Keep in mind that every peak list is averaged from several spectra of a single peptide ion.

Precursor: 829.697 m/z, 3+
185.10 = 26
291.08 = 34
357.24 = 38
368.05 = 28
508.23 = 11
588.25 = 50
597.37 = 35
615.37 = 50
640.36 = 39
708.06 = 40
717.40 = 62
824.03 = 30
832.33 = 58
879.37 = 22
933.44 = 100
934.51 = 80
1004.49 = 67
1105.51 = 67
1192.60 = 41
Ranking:
  S[Phospho]LSSEEKPQQTSTATDEEPAGSK (0.65)
  SLS[Phospho]SEEKPQQTSTATDEEPAGSK (0.25)
  SLSS[Phospho]EEKPQQTSTATDEEPAGSK (0.10)
Peak identities, assuming the first:
291.08 → y3
357.24 → b4-H3PO4 or b6²⁺
368.05 → b3
588.25 → y6
615.37 → b6-H3PO4
717.40 → y7
832.33 → y8
879.37 → y17-NH3²⁺ or y17-H2O²⁺
933.44 → y9
1004.49 → y10
1105.51 → y11
1192.60 → y12

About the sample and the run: Sample from Zea mays. Fragmentation by HCD. The fragment scans are low resolution (about ±0.5 m/z).